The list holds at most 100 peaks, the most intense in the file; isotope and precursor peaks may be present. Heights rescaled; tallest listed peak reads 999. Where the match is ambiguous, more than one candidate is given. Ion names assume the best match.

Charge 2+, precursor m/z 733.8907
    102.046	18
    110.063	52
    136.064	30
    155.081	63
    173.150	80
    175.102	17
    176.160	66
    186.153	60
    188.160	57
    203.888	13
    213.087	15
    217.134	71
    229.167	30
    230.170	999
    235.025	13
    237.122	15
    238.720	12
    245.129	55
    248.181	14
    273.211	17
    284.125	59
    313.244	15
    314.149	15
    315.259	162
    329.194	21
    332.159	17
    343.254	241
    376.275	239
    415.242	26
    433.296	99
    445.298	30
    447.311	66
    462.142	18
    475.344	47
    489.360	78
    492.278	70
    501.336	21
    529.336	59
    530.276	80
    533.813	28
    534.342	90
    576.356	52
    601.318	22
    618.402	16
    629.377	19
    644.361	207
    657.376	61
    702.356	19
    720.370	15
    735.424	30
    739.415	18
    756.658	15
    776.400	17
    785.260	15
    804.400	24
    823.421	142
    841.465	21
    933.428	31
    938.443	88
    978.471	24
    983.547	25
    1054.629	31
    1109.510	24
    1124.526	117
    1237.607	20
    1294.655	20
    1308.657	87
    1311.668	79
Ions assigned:
230.17 → cleaved tag
315.26 → a1
343.25 → b1
376.28 → y1
433.30 → y2
462.14 → internal WDC[Carbamidomethyl]
501.34 → a2
529.34 → b2
534.34 → y3
644.36 → b3
776.40 → a4
804.40 → b4
823.42 → y5
933.43 → b5
938.44 → y6
1124.53 → y7
Sequence: [TMT6plex]-LWDC[Carbamidomethyl]ETGK[TMT6plex]
How sure: secure
Modifications: a TMT 6/10/11-plex tag on the N-terminus, carbamidomethylation on C4 and a TMT 6/10/11-plex tag on K8
Formula: C59[13C]8H105N13[15N]2O19S
Precursor error: +1.9 ppm
Matched intensity: 58%
Cleavages seen: 7 of 7
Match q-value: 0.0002
Species: Homo sapiens
Precursor neutral mass: 1465.767 Da

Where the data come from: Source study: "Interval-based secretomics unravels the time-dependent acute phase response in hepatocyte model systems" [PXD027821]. The material is from Homo sapiens. Recorded for this sample: material: secretome (cell culture supernatant). The sample was digested using trypsin. Run on Q Exactive.